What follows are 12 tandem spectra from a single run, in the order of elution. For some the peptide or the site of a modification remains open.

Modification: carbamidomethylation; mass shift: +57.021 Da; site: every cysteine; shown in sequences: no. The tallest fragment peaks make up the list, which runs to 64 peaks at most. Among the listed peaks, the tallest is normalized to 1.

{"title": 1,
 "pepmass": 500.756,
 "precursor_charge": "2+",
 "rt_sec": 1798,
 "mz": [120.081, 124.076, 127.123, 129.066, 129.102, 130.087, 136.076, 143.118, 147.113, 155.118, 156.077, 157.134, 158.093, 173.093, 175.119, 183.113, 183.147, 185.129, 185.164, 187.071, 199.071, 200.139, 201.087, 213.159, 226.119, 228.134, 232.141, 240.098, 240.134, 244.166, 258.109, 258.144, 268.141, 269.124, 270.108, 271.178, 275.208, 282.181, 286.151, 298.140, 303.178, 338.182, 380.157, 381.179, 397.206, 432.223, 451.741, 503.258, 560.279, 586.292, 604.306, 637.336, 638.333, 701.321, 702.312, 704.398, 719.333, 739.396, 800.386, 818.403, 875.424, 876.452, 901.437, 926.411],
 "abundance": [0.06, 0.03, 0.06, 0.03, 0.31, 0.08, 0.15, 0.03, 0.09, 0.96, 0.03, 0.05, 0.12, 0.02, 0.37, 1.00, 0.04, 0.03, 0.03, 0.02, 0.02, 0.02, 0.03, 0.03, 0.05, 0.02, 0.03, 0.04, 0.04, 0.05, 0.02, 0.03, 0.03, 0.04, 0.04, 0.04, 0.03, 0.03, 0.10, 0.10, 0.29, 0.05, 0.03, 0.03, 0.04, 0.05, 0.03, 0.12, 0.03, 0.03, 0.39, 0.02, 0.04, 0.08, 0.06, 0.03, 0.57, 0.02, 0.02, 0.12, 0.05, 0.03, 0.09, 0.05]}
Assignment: [+26.0157]-VGVDTAEQR (prob. 85%)
Modifications: an acetaldehyde adduct on the N-terminus | Share of listed intensity explained: 69% | Bonds covered: 8 of 8
Peak labels:
183.113: b2
155.118: a2
719.333: y6
604.306: y5
175.119: y1
303.178: y2
818.403: y7
158.093: y1-NH3
503.258: y4
286.151: y2-NH3
701.321: y6-H2O
702.312: y6-NH3
432.223: y3
875.424: y8
397.206: b4
240.098: internal EQ-H2O
201.087: internal AE
282.181: b3
586.292: y5-H2O
173.093: internal TA
800.386: y7-H2O
258.109: internal EQ

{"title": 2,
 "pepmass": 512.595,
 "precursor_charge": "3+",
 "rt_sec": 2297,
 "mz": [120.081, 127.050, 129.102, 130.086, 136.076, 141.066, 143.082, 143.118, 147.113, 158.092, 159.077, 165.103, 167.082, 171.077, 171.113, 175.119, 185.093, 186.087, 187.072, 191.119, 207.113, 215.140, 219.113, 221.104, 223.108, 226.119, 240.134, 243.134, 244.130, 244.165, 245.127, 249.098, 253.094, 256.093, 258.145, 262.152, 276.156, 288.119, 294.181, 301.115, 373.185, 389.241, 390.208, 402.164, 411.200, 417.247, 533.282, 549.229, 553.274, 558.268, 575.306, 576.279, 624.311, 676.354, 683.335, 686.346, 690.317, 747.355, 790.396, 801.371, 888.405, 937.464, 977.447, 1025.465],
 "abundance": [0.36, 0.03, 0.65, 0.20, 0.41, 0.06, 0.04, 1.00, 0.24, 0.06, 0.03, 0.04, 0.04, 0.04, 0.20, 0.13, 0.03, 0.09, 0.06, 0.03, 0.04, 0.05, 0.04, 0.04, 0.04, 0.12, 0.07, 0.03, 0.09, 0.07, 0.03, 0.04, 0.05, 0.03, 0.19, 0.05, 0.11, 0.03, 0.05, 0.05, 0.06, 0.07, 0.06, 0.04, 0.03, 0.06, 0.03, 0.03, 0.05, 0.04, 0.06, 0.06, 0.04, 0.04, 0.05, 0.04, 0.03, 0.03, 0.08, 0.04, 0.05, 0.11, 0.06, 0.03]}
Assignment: AVGGADKFNTGEIEK (prob. 99%)
Modifications: none | Share of listed intensity explained: 64% | Bonds covered: 9 of 14 | Specificity: one end was not made by the enzyme
Peak labels:
143.118: a2
129.102: y1-H2O
120.081: imm F
147.113: y1
171.113: b2
130.086: y1-NH3
258.145: y2-H2O
937.464: y8
276.156: y2
186.087: internal GGA
244.130: internal DK
790.396: y7
389.241: y3
575.306: y5
187.072: internal AD
141.066: internal TG-H2O
215.140: internal EI-CO
683.335: y13^2
301.115: internal GGAD
676.354: y6
402.164: internal NTGE
288.119: internal TGE
159.077: internal TG
533.282: y9^2
243.134: internal EI

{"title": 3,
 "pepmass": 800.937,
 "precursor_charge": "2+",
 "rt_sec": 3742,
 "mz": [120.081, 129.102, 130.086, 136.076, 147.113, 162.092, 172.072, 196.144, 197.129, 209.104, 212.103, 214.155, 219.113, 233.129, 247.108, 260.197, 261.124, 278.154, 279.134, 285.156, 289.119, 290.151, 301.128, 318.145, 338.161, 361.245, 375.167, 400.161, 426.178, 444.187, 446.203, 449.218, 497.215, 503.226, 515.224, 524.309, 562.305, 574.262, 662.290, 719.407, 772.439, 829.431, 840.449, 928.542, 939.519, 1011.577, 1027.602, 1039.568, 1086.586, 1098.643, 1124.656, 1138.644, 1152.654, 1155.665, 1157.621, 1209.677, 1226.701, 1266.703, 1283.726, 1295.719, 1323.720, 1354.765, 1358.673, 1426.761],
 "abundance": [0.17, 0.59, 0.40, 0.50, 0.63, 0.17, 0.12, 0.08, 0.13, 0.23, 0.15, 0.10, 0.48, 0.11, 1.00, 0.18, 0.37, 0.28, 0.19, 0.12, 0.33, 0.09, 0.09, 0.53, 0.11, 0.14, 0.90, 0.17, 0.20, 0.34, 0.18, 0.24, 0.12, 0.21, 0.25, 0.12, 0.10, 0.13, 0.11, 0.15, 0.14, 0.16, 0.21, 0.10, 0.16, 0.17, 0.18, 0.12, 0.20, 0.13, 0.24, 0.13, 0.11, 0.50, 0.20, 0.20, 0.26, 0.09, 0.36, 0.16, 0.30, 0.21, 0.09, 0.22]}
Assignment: [+26.0157]-YGAGAGAVRPIIGNMK (prob. 90%)
Modifications: an acetaldehyde adduct on the N-terminus | Share of listed intensity explained: 70% | Bonds covered: 13 of 15
Peak labels:
247.108: b2
375.167: b4
147.113: y1
129.102: y1-H2O
318.145: b3
136.076: imm Y
1155.665: y11
219.113: a2
130.086: y1-NH3
261.124: y2-NH3
1283.726: y13
1323.720: b14
278.154: y2
1226.701: y12
1124.656: a12
449.218: y4
1354.765: y14
503.226: b6
1209.677: b13
446.203: b5
1027.602: y9
1011.577: a11
162.092: a1
1295.719: a14
829.431: b9
772.439: y7
1098.643: y10
574.262: b7
1138.644: y11-NH3
172.072: internal GN
1039.568: b11
285.156: internal IGN
1152.654: b12
562.305: y5
928.542: y8
1266.703: y13-NH3
290.151: a3

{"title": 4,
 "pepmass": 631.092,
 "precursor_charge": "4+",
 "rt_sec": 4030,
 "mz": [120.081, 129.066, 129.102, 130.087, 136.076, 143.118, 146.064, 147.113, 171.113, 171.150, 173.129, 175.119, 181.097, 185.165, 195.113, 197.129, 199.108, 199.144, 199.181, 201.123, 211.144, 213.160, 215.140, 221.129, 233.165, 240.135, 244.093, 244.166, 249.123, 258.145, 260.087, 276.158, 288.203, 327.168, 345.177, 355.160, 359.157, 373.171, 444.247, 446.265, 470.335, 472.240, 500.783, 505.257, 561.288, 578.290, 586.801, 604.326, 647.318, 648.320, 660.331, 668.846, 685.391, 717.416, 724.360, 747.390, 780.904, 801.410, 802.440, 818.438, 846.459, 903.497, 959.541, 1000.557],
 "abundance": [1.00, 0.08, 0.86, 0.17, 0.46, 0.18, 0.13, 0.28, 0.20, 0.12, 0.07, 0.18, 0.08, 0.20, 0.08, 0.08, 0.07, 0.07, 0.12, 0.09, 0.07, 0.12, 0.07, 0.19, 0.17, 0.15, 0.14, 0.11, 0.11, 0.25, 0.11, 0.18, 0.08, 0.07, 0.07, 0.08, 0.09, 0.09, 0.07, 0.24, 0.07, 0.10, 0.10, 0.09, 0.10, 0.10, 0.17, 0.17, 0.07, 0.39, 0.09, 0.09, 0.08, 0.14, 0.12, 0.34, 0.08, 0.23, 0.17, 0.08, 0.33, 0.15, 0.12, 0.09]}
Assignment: KTSENAGLKDQFQIIVVSDGIEK isolated at M+2 (prob. 99%)
Modifications: none | Share of listed intensity explained: 51% | Bonds covered: 12 of 22
Peak labels:
120.081: imm F
129.102: y1-H2O
648.320: y6
747.390: y7
846.459: y8
147.113: y1
258.145: y2-H2O
446.265: y4
801.410: b8
276.158: y2
130.087: y1-NH3
586.801: b11^2
724.360: b13^2
959.541: y9
260.087: internal SDG
561.288: y5
578.290: b11-NH3^2
359.157: internal VSDG
660.331: b12^2
373.171: internal SDGI
780.904: b14^2

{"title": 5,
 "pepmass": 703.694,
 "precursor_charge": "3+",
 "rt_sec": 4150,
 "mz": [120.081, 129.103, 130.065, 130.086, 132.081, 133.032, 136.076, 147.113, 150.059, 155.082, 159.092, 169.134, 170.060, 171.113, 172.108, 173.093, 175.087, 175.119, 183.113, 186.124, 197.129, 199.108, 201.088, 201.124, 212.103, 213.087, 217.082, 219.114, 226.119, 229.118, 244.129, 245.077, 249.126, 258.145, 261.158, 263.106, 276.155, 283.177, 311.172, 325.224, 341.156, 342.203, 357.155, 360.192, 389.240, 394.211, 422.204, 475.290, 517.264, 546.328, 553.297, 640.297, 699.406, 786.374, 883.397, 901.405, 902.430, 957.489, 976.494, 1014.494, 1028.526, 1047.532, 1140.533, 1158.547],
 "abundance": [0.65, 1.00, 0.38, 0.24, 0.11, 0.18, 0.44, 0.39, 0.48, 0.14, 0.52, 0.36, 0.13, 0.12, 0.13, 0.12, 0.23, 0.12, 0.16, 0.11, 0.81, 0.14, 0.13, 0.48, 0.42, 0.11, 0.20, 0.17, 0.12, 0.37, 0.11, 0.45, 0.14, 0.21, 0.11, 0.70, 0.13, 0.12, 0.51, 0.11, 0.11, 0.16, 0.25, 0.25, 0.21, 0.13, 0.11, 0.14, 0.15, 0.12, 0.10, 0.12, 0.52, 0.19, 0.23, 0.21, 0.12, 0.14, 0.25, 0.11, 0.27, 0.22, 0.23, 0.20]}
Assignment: WDKPVPGW[+15.9949]VAEEPNVIEK (prob. 20%) / WDKPVP[+15.9949]GWVAEEPNVIEK (prob. 15%)
These differ only in where the modification sits.
Peak labels, assuming the first:
129.103: y1-H2O
699.406: y6
159.092: imm W
147.113: y1
1028.526: y9
130.086: y1-NH3
258.145: y2-H2O
389.240: y3
957.489: y8
276.155: y2

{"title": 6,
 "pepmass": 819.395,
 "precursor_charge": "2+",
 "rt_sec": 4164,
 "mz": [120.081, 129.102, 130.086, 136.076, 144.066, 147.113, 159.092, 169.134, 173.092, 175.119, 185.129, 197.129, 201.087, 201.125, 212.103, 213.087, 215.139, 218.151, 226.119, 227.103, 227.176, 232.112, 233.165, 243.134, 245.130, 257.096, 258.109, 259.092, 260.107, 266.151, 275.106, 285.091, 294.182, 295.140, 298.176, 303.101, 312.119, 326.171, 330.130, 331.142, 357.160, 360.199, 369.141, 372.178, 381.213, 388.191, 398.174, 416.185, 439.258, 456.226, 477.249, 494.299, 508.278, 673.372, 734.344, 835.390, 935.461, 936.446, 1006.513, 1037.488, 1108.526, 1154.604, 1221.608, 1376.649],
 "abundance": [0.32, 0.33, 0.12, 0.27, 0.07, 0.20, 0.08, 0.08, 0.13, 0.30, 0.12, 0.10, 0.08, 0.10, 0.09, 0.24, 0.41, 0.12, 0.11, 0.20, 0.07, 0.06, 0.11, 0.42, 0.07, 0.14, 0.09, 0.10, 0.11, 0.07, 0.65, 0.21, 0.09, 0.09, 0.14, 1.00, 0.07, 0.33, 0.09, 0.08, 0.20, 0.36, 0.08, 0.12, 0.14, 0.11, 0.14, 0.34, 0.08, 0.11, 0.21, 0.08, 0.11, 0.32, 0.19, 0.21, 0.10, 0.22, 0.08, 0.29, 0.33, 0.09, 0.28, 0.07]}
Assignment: IEEAGMADFPVCVAK isolated at M+1 (prob. 99%)
Modifications: only the fixed ones | Share of listed intensity explained: 31% | Bonds covered: 8 of 14
Peak labels:
243.134: b2
215.139: a2
129.102: y1-H2O
120.081: imm F
673.372: y6
477.249: y4
147.113: y1
357.160: internal PVC
218.151: y2
130.086: y1-NH3
372.178: b3
456.226: internal PVCV
260.107: internal AGM
935.461: y8
201.125: y2-NH3
258.109: internal EAG
330.130: internal EEA
1006.513: y9
331.142: internal CVA
312.119: internal EEA-H2O
1376.649: y13-H2O

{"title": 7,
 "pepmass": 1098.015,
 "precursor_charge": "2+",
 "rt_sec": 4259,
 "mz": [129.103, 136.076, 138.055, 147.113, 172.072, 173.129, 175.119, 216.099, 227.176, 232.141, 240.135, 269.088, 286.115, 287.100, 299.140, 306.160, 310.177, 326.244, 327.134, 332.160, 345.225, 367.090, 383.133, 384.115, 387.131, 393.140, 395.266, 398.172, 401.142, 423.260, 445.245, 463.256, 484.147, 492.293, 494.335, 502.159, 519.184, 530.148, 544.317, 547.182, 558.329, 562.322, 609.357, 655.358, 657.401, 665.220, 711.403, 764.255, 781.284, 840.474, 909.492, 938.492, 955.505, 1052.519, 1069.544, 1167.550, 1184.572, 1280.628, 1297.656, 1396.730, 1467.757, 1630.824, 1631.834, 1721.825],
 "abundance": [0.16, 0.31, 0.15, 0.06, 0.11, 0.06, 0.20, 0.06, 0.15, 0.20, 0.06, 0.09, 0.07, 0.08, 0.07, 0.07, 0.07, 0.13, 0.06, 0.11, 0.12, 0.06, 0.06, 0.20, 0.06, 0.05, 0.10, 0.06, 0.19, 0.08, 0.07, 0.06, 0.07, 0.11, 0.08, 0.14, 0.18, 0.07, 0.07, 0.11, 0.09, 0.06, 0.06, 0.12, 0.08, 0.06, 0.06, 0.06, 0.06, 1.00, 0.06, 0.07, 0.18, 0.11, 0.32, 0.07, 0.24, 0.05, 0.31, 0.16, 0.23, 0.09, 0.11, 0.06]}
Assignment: NGNDYYAVIDNN[+0.9840]GKYFIGR isolated at M+1 (prob. 90%)
Modifications: deamidation on N12 | Share of listed intensity explained: 65% | Bonds covered: 16 of 18
Peak labels:
840.474: y7
1069.544: y9
136.076: imm Y
1297.656: y11
1184.572: y10
1467.757: y13
384.115: b4-NH3
175.119: y1
232.141: y2
401.142: b4
955.505: y8
1396.730: y12
655.358: y5
345.225: y3
1052.519: y9-NH3
492.293: y4
547.182: b5-NH3
1631.834: y14 M+1
172.072: b2
269.088: b3-NH3
1630.824: y14
287.100: internal GND
1167.550: y10-NH3
299.140: internal YY-CO
286.115: b3
383.133: b4-H2O
781.284: b7-NH3
398.172: internal YYA
327.134: internal YY
1280.628: y11-NH3
393.140: internal NDY

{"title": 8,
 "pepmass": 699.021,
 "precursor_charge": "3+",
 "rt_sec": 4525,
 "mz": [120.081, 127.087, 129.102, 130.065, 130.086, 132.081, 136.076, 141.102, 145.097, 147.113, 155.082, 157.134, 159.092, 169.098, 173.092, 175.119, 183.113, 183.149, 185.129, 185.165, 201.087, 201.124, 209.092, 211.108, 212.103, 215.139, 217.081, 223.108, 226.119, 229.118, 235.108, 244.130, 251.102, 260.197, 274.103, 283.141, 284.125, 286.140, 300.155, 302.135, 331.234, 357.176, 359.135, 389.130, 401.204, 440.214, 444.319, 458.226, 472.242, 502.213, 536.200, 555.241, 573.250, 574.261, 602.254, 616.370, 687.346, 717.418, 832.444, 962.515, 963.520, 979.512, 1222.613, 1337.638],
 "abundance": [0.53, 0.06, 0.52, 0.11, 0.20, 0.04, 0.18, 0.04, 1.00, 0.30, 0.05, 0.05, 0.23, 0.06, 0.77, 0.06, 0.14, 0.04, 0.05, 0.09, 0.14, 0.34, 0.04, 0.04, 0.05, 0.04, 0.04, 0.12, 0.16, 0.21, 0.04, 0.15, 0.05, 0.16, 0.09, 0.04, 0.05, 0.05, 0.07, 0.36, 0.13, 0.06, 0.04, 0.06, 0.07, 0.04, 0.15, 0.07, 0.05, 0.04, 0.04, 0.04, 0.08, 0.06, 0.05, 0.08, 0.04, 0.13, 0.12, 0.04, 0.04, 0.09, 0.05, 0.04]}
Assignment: TAEVIDKDGWFDTGDLAIK isolated at M+1 (prob. 99%)
Modifications: none | Share of listed intensity explained: 77% | Bonds covered: 13 of 18
Peak labels:
145.097: a2
173.092: b2
120.081: imm F
129.102: y1-H2O
302.135: b3
201.124: internal EV-CO
147.113: y1
159.092: imm W
229.118: internal EV
130.086: y1-NH3
260.197: y2
444.319: y4
244.130: internal DK
201.087: internal AE
331.234: y3
717.418: y7
832.444: y8
979.512: y9
274.103: internal DTG
616.370: y6
300.155: internal AEV
401.204: b4
357.176: internal GDLA
389.130: internal DTGD
155.082: b2-H2O
185.129: internal LA
286.140: internal GDL
284.125: b3-H2O
1222.613: y11
472.242: internal IDKD
157.134: internal LA-CO
217.081: internal DT
359.135: internal DGW
211.108: internal EV-H2O
1337.638: y12

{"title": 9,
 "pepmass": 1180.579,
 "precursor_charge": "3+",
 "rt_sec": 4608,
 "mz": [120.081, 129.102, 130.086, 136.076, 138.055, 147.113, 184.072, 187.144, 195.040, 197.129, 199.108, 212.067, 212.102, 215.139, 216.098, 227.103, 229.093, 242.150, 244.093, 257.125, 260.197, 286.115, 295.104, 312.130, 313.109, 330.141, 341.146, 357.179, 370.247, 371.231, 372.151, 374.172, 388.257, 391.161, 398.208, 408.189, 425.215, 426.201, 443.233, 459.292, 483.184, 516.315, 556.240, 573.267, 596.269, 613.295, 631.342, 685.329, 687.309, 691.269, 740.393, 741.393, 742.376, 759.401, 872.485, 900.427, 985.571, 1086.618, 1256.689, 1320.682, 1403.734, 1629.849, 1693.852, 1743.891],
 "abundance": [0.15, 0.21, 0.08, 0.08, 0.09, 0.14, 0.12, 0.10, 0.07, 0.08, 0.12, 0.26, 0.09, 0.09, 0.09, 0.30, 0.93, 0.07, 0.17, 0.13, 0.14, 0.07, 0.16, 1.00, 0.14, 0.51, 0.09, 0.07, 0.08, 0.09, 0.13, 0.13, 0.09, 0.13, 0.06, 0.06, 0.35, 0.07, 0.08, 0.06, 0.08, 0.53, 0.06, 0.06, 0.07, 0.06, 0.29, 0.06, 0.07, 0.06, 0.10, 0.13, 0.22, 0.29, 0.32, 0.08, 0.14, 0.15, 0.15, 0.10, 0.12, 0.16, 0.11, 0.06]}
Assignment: NNTIFDQLTNDNKNVNPEFSM[+15.9949]TLIQDGAQIK isolated at M+1 (prob. 90%)
Modifications: oxidation on M21 | Share of listed intensity explained: 84% | Bonds covered: 14 of 30
Peak labels:
312.130: b3-H2O
229.093: b2
516.315: y5
330.141: b3
425.215: b4-H2O
872.485: y8
227.103: internal PE
759.401: y7
631.342: y6
212.067: b2-NH3
742.376: y7-NH3
129.102: y1-H2O
244.093: internal DQ
1629.849: y15-CH4SO
1256.689: y12-CH4SO
1086.618: y10
120.081: imm F
147.113: y1
985.571: y9
260.197: y2
391.161: internal FDQ
372.151: internal QDGA
741.393: y7-H2O
257.125: internal GAQ
374.172: internal PEF
199.108: internal PE-CO
1693.852: y15
187.144: internal TI-CO
1320.682: y12
388.257: y3
215.139: internal TI
371.231: y3-NH3
212.102: internal NP
216.098: internal NT
341.146: internal NPE
370.247: y3-H2O
130.086: y1-NH3
197.129: internal TI-H2O
687.309: b6-H2O
242.150: internal QL
426.201: b4-NH3
357.179: internal DQL
459.292: y4
1743.891: y16-CH4SO
573.267: b5-NH3

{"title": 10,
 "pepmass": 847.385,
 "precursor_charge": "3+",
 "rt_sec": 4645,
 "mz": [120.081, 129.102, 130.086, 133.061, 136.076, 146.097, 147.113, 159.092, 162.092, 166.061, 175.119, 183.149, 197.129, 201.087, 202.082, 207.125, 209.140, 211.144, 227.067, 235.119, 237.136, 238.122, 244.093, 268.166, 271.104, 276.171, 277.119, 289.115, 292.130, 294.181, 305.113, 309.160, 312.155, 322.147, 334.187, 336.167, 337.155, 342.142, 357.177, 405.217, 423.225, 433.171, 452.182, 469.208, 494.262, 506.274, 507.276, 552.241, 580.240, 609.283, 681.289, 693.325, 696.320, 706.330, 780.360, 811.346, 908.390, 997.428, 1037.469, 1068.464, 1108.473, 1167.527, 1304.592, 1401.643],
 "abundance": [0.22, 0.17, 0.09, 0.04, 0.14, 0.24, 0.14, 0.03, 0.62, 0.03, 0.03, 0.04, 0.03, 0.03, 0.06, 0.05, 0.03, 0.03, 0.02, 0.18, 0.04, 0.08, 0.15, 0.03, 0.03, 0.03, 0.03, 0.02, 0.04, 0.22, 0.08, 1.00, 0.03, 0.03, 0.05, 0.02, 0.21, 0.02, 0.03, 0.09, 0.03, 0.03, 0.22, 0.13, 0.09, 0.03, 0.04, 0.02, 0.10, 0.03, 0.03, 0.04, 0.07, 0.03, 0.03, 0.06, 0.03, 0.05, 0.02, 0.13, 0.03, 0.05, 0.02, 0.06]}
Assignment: [+26.0157]-FYDQLSNSASPHVAWDSDAEFK (prob. 85%)
Modifications: an acetaldehyde adduct on the N-terminus | Share of listed intensity explained: 74% | Bonds covered: 17 of 21
Peak labels:
309.160: a2
146.097: a1
120.081: imm F
294.181: y2
452.182: b3
337.155: b2
235.119: internal PH
129.102: y1-H2O
244.093: internal DQ
136.076: imm Y
147.113: y1
1068.464: y9
580.240: b4
494.262: y4
130.086: y1-NH3
405.217: y3-H2O
696.320: y6
811.346: y7
202.082: internal SN
1401.643: y12
997.428: y8
207.125: internal PH-CO
1167.527: y10
334.187: internal PHV
693.325: b5
237.136: internal HV
209.140: internal HV-CO
159.092: imm W
357.177: internal DQL
201.087: internal AE
276.171: y2-H2O
423.225: y3
277.119: internal EF
271.104: internal SNS-H2O
706.330: internal PHVAWD
609.283: y5
780.360: b6
552.241: a4
1304.592: y11
289.115: internal SNS

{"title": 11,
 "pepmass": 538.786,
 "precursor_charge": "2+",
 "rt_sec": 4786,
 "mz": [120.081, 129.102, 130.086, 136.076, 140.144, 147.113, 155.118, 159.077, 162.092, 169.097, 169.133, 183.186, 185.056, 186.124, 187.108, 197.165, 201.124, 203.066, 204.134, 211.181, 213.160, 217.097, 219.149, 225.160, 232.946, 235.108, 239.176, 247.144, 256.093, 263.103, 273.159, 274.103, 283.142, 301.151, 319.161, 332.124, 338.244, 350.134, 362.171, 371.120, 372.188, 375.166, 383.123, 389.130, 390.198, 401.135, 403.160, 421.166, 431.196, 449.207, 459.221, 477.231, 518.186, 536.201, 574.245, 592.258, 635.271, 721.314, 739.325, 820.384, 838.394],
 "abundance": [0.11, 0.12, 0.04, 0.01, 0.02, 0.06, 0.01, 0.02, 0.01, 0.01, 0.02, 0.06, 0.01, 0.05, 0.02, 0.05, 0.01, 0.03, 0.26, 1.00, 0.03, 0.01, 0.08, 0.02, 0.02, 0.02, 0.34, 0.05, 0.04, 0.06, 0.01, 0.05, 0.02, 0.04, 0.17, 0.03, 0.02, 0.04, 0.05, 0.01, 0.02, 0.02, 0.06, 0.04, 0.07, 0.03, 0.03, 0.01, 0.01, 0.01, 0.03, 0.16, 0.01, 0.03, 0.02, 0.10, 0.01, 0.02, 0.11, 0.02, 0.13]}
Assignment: [+26.0157]-LVVFDSADGK (prob. 85%)
Modifications: an acetaldehyde adduct on the N-terminus | Share of listed intensity explained: 86% | Bonds covered: 8 of 9
Peak labels:
211.181: a2
239.176: b2
204.134: y2
319.161: y3
477.231: y5
838.394: y8
129.102: y1-H2O
739.325: y7
120.081: imm F
592.258: y6
219.149: internal VF-CO
390.198: y4
147.113: y1
263.103: internal FD
362.171: internal VFD
274.103: internal DSA
247.144: internal VF
186.124: y2-H2O
130.086: y1-NH3
256.093: internal DSA-H2O
350.134: internal FDS
389.130: internal DSAD
301.151: y3-H2O
332.124: internal FDS-H2O
203.066: internal DS
459.221: y5-H2O
159.077: internal SA
338.244: b3
574.245: y6-H2O
721.314: y7-H2O
187.108: y2-NH3
820.384: y8-H2O
235.108: internal FD-CO
372.188: y4-H2O
185.056: internal DS-H2O

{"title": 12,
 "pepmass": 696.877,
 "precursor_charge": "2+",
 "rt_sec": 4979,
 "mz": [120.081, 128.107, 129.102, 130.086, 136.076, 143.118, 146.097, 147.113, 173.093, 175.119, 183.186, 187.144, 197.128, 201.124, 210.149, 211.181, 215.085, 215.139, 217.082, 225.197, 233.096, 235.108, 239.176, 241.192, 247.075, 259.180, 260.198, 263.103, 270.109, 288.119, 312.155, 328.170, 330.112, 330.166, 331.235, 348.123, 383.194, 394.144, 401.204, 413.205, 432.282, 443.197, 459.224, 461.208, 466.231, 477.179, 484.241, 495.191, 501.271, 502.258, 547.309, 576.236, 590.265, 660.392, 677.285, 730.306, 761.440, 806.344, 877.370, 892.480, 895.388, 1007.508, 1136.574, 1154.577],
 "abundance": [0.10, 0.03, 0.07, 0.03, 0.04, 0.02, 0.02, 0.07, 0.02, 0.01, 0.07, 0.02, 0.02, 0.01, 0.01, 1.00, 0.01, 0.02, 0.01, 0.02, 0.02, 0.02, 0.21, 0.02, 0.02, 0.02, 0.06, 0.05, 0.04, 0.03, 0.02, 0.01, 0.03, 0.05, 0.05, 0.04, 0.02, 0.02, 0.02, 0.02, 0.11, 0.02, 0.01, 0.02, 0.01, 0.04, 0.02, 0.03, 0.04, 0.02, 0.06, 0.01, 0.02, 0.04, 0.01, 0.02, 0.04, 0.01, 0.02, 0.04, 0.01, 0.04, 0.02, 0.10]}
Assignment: [+26.0157]-VIFDMTLDTALK (prob. 80%)
Peak labels:
211.181: a2
239.176: b2
432.282: y4
1154.577: y10
120.081: imm F
147.113: y1
129.102: y1-H2O
547.309: y5
260.198: y2
263.103: internal FD
331.235: y3
330.166: internal TLD
892.480: y8
501.271: b4
1007.508: y9
761.440: y7
660.392: y6
348.123: internal DMT
270.109: internal DTA-H2O
130.086: y1-NH3
330.112: internal DMT-H2O
495.191: internal FDMT
288.119: internal DTA
461.208: internal DMTL
215.139: internal TL
187.144: internal TL-CO
173.093: internal TA
401.204: internal LDTA
312.155: internal TLD-H2O
233.096: internal MT
197.128: internal TL-H2O
394.144: internal FDM
235.108: internal FD-CO
1136.574: y10-H2O
247.075: internal DM
217.082: internal DT
215.085: internal MT-H2O

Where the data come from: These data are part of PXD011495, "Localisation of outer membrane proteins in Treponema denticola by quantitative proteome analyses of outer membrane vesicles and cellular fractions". The origin of the sample is Treponema denticola ATCC 35405. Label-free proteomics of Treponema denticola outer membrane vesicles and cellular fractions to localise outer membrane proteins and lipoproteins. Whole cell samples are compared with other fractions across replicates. Experimental condition: strain: ATCC 35405. The digestion used trypsin. Peptides were fragmented with HCD and the spectra were recorded on Q Exactive.